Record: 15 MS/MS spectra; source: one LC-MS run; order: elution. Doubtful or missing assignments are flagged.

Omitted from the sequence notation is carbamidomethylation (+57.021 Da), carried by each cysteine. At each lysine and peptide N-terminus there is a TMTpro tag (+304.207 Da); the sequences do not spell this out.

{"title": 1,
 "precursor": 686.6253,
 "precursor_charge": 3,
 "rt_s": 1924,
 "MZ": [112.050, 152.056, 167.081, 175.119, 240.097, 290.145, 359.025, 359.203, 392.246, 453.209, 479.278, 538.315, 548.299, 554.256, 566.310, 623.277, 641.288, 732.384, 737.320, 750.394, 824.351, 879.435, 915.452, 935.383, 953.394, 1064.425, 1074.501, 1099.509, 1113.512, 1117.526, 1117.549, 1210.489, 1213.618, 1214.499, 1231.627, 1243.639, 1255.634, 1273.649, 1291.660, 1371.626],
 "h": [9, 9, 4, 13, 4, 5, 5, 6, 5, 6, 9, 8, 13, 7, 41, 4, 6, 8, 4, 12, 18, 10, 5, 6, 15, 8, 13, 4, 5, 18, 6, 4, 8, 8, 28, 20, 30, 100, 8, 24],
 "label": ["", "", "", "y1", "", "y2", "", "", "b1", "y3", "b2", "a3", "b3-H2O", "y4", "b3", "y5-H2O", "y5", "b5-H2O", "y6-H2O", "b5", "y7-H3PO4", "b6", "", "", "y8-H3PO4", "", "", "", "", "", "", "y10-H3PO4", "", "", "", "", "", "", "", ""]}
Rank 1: SSSPSEQES[Phospho]NSTYDR (0.75); alternatively SSSPSEQESNS[Phospho]TYDR (0.20)
Protein match: Discoidin domain-containing receptor 2 (Ddr2, Q62371)
Species: Mus musculus

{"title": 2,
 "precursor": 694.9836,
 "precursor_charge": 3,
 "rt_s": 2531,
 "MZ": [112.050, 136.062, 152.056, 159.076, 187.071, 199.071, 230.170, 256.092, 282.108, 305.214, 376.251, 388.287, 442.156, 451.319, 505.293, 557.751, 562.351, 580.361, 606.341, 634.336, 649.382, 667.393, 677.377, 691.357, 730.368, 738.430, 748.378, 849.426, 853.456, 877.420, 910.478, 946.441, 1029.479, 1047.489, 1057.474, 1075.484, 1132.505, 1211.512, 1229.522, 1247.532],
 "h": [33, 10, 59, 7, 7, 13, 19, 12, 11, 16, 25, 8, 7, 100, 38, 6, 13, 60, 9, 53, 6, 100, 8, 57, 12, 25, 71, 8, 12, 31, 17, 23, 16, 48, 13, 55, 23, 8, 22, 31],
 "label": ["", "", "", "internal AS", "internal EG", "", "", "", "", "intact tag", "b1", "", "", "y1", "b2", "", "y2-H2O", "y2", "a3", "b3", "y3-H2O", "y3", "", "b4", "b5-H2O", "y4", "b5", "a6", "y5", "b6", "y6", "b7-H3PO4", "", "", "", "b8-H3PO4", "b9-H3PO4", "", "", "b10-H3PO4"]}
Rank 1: AEEGGES[Phospho]EGDASEK (0.99)
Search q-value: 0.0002
Protein match: 17S U2 SnRNP complex component HTATSF1 (Htatsf1, Q8BGC0)
Species: Mus musculus

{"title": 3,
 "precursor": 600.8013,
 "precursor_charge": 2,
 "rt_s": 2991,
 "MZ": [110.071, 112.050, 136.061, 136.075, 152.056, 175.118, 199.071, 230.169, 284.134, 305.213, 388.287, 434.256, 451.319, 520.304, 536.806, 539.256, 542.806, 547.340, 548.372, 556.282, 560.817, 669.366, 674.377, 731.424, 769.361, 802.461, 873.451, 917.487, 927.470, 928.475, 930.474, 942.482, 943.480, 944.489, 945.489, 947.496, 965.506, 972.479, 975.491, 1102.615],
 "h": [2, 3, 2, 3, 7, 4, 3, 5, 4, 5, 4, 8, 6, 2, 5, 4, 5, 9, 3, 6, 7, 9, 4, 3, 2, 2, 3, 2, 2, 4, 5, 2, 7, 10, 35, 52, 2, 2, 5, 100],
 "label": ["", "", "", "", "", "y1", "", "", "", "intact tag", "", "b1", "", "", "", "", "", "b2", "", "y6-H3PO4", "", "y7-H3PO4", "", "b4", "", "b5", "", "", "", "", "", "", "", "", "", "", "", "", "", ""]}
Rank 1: ELPSAGS[Phospho]R (0.90)
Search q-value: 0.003
Protein match: Dynamin-1-like protein (Dnm1l, Q8K1M6)
Species: Mus musculus

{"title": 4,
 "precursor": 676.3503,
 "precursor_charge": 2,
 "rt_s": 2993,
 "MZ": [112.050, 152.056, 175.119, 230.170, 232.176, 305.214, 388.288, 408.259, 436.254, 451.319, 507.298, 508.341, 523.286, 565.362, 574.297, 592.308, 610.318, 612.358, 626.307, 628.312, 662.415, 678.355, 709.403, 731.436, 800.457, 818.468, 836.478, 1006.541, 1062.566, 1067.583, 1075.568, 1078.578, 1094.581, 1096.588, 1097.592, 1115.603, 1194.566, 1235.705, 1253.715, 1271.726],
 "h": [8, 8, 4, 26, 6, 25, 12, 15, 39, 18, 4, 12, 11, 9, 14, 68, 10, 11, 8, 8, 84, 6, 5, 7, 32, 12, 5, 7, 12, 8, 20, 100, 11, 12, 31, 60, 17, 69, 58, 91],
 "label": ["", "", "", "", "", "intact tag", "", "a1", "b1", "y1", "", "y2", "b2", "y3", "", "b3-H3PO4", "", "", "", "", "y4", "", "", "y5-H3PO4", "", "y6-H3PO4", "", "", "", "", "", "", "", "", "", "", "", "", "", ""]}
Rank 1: MSS[Phospho]PGGK (0.99)
Protein match: Ras association (RalGDS/AF-6) and pleckstrin homology domains 1 (Raph1, F2Z3U3)
Species: Mus musculus

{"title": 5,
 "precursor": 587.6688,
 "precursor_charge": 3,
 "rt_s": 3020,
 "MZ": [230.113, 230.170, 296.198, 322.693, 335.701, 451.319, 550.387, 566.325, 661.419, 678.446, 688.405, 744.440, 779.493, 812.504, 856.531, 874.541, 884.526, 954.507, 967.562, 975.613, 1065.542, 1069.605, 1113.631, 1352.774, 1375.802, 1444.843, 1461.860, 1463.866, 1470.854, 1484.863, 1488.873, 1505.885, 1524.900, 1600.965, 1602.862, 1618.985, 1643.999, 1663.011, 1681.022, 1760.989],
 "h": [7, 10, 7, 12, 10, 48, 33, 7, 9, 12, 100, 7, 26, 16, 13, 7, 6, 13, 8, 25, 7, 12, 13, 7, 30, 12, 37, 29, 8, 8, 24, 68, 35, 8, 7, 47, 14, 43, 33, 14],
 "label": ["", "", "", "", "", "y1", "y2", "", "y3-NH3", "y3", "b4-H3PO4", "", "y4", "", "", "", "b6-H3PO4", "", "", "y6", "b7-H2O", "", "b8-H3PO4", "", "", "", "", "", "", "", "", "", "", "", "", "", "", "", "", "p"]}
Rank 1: RGTS[Phospho]PVTQVK (0.95)
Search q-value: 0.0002
Protein match: Transcription factor SOX-6 (Sox6, P40645)
Species: Mus musculus

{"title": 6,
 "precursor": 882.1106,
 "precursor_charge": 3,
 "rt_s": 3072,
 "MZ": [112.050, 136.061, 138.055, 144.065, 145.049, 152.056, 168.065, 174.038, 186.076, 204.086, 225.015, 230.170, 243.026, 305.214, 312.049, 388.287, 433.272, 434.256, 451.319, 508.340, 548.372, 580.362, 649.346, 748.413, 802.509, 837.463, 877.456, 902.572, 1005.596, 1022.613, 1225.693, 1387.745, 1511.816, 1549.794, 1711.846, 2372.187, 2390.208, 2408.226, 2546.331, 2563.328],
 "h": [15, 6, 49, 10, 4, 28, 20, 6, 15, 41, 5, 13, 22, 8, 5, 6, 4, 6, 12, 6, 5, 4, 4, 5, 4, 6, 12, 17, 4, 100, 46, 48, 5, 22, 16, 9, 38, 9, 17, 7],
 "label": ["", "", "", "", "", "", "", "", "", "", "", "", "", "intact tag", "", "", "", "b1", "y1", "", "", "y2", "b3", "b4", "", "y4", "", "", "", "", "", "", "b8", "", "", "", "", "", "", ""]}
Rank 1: ETNVSKEDT[Phospho]DQEEK (0.75); alternatively ETNVS[Phospho]KEDTDQEEK (0.10)
Protein match: PC4 and SFRS1-interacting protein (Psip1, Q99JF8)
Species: Mus musculus

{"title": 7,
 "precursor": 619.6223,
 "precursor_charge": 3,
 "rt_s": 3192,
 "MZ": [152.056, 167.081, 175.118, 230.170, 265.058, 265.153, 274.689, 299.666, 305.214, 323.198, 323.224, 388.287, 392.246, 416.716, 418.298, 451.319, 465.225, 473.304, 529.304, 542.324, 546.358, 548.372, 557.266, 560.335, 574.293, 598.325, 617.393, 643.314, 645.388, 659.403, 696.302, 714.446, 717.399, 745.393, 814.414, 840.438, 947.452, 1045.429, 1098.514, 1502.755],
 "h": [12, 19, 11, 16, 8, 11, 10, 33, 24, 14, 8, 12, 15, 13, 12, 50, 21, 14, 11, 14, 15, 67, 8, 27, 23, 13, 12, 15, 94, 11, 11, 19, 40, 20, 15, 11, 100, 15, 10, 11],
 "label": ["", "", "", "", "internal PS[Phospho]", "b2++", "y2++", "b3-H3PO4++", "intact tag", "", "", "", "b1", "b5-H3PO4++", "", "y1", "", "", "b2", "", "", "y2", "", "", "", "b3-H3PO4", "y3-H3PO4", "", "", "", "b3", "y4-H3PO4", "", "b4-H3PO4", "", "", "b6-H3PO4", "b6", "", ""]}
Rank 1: SHS[Phospho]FSDPS[Phospho]PK (0.99)
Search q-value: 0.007

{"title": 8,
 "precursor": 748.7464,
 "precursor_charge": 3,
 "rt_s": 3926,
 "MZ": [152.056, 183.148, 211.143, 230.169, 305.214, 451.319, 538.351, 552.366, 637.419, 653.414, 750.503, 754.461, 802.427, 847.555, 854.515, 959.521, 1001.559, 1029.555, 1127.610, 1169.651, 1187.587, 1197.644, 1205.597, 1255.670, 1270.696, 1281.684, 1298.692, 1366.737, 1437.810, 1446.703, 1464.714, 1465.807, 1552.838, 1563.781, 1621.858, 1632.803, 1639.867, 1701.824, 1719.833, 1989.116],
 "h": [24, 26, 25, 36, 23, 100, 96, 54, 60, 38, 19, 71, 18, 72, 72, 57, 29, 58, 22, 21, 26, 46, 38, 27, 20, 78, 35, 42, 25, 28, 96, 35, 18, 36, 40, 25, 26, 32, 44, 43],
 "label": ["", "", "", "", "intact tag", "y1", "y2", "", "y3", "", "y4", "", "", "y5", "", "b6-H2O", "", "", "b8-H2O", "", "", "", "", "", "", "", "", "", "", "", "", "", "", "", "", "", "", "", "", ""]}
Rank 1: REQTASAPAT[Phospho]PLVSK (0.55); alternatively REQTAS[Phospho]APATPLVSK (0.35)
Protein match: Cordon-bleu protein-like 1 (Cobll1, Q3UMF0)
Species: Mus musculus

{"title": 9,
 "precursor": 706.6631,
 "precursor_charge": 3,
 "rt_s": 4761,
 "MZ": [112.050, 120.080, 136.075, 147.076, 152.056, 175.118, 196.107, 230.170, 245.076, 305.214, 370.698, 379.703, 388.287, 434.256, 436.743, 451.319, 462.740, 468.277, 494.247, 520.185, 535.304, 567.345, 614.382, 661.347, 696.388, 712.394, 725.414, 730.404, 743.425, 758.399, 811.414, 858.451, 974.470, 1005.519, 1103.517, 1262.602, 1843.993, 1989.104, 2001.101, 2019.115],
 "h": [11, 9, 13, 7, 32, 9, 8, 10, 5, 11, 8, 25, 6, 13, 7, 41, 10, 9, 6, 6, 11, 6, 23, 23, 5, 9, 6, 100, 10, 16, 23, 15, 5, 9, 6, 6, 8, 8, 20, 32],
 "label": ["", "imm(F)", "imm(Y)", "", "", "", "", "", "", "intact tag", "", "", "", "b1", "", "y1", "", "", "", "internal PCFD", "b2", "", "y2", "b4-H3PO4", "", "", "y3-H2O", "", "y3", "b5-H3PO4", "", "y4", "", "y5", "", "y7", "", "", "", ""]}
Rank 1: ETGS[Phospho]PPCFDEYK (0.99)
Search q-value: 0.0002
Protein match: PR domain zinc finger protein 2 (Prdm2, A2A7B5)
Species: Mus musculus

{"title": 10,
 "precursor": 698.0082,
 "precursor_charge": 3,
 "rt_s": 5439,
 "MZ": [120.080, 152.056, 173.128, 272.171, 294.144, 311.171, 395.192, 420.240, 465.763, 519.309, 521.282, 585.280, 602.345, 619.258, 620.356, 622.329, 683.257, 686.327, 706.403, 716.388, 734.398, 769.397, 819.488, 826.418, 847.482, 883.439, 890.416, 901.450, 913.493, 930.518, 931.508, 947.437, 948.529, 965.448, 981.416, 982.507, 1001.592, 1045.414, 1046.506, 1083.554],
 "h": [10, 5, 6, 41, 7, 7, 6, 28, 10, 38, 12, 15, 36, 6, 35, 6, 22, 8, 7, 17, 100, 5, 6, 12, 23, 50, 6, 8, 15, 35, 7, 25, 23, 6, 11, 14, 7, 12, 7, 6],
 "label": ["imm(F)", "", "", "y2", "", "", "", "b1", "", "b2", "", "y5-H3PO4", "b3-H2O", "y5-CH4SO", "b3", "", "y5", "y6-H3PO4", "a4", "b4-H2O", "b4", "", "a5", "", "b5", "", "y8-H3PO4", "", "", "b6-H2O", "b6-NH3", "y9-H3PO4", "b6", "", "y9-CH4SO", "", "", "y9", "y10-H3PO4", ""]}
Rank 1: DVTNLTVGGFTPM[Oxidation]S[Phospho]PR (0.99)
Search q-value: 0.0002
Protein match: Transcription elongation factor SPT5 (Supt5h, O55201)
Species: Mus musculus

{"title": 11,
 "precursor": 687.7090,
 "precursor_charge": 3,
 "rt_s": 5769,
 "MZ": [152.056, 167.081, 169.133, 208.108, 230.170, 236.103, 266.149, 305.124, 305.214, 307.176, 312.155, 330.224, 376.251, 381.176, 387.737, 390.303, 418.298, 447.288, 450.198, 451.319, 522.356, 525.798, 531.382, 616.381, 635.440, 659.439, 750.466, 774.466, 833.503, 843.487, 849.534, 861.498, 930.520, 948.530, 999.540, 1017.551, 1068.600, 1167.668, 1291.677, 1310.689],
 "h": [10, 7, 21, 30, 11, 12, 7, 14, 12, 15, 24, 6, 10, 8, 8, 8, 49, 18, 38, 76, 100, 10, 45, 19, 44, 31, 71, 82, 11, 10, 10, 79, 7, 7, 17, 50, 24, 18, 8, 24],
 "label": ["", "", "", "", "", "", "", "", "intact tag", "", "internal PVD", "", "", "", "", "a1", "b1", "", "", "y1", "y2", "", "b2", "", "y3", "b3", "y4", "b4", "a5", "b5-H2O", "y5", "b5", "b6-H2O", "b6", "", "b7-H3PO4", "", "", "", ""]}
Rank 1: LLQDSSS[Phospho]PVDLAK (0.98)
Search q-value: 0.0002
Protein match: Nuclear receptor coactivator 2 (Ncoa2, Q61026)
Species: Mus musculus

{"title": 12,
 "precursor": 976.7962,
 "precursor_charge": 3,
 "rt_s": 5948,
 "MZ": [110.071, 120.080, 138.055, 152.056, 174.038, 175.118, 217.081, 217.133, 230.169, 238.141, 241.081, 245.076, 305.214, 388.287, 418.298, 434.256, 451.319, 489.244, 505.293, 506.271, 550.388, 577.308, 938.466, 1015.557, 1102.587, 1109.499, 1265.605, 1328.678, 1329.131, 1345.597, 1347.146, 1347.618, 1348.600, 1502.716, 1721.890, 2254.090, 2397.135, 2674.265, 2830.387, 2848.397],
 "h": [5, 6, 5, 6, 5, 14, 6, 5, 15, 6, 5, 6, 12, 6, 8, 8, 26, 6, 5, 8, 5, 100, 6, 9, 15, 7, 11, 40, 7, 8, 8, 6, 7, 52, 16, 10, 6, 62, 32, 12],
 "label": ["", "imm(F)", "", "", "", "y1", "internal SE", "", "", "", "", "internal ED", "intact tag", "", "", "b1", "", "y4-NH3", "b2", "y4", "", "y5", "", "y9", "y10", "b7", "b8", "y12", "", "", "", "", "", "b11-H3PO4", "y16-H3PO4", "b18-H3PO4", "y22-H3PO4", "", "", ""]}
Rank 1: EASWSEDRPGT[Phospho]PESPLLDAPFSR (0.90)
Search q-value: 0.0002
Protein match: Protein Shroom3 (Shroom3, Q9QXN0)
Species: Mus musculus

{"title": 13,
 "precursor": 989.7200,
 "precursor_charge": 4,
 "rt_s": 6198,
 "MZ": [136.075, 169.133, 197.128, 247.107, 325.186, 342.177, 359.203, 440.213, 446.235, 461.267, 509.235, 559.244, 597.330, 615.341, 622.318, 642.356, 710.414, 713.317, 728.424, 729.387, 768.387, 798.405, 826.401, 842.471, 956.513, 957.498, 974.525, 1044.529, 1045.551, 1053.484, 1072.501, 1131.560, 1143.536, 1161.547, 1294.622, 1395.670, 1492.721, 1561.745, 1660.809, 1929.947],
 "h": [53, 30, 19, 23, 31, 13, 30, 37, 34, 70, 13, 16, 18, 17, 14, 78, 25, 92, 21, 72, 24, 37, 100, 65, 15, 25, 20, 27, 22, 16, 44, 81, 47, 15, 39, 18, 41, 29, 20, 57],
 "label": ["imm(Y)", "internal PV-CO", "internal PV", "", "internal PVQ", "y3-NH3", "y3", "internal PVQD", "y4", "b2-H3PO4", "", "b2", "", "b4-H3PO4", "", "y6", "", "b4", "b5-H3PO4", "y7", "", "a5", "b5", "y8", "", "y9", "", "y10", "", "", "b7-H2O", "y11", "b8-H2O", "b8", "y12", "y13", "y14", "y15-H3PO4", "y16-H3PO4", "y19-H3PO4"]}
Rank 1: SS[Phospho]PGLYTAPVQDSLQPTAVS[Phospho]PTYSSDISPVSPSR (0.80); alternatively S[Phospho]SPGLYTAPVQDSLQPTAVS[Phospho]PTYSSDISPVSPSR (0.15)
Protein match: Synaptopodin (Synpo, Q8CC35)
Species: Mus musculus

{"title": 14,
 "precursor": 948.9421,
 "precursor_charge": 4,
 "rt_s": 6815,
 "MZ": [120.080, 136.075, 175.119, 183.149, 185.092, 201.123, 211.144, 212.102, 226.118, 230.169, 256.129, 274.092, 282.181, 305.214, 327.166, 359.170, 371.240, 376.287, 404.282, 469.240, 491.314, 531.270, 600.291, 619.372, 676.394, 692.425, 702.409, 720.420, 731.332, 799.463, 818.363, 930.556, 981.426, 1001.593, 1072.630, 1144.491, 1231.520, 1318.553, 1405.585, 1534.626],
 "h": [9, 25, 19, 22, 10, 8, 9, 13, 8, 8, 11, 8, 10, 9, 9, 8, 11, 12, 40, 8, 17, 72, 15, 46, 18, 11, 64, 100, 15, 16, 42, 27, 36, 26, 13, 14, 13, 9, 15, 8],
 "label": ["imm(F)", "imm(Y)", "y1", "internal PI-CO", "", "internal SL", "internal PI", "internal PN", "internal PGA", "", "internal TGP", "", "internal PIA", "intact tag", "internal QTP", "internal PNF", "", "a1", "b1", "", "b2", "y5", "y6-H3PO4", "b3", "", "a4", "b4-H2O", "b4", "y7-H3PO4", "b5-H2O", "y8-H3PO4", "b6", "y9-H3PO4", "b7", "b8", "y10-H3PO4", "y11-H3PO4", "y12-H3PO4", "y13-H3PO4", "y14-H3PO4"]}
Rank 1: VSQTPIAAGTGPNFSLSDLESSSYYSMS[Phospho]PGAMR (0.99)
Protein match: Nuclear factor 1 A-type (Nfia, Q02780)
Species: Mus musculus

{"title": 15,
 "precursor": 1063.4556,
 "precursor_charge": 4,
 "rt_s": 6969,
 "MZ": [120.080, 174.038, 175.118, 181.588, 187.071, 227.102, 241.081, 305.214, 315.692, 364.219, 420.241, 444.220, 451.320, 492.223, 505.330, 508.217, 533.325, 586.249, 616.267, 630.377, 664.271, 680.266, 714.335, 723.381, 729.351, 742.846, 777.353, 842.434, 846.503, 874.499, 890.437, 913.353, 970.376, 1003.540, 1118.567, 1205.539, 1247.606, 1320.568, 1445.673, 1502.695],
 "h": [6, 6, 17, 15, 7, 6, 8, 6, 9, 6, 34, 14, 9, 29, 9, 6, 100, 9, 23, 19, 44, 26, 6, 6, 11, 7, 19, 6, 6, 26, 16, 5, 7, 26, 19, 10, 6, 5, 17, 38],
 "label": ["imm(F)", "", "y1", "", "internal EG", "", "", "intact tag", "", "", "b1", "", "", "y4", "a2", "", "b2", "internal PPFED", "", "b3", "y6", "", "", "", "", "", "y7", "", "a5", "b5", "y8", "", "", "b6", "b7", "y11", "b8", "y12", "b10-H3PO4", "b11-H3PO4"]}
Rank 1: DLPPFEDES[Phospho]EGLLGTEGPM[Oxidation]EEEEDGEELIGDGMER (0.85)
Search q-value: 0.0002
Protein match: DNA replication licensing factor MCM2 (Mcm2, P97310)
Species: Mus musculus

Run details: Taxon: Mus musculus. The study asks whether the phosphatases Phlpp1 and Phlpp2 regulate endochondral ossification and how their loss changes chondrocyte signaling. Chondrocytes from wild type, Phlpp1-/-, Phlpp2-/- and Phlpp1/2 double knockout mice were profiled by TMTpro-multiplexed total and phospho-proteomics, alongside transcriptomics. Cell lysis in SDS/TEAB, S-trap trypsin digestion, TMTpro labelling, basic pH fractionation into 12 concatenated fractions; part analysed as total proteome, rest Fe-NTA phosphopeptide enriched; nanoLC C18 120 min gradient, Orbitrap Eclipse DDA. The sample: material: chondrocytes; extract: phosphopeptide enriched (Fe-NTA); fraction: 01. Digestion of the proteins employed trypsin.